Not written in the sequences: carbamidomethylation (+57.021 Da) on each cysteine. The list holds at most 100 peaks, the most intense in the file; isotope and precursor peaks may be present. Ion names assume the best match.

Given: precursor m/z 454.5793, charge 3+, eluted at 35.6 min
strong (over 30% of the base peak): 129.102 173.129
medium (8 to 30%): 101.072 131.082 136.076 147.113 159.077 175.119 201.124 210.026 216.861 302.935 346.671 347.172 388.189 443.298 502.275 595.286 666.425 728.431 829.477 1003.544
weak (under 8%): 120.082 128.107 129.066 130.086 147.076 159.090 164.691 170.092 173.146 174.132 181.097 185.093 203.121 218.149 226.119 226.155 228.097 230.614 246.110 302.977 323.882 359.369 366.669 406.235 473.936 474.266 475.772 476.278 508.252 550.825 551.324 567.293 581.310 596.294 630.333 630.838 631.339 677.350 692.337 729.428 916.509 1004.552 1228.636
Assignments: 129.102: y1-18, 130.086: y1-17, 147.113: y1, 173.129: a2, 174.132: a2 M+1, 201.124: b2, 218.149: y2, 228.097: int. SAS-18, 246.110: int. SAS, 406.235: y8-18^2+, 443.298: y4, 502.275: y10^2+, 581.310: y12^2+, 630.838: y13^2+, 728.431: y7, 729.428: y7 M+1, 829.477: y8, 916.509: y9, 1003.544: y10, 1004.552: y10 M+1
Proposed peptides:
1) TVSASSTGDLPKAK: 99%
Calculated mass: 1360.7198 Da
Precursor error: -2.7 ppm
Cleavages seen: 9 of 13
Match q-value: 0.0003
Protein match: SRSF protein kinase 2 (SRPK2, P78362)
Precursor neutral mass: 1360.716 Da
Residues whose order the peaks leave open: S3-A4, G8-L10, P11-K12

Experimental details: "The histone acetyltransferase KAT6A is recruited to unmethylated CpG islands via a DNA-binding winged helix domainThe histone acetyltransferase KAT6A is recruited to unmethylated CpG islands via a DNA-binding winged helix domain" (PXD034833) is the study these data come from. The sample under study is from Homo sapiens. Digestion enzyme: trypsin. Fragment spectra were generated by HCD and measured on Q Exactive HF.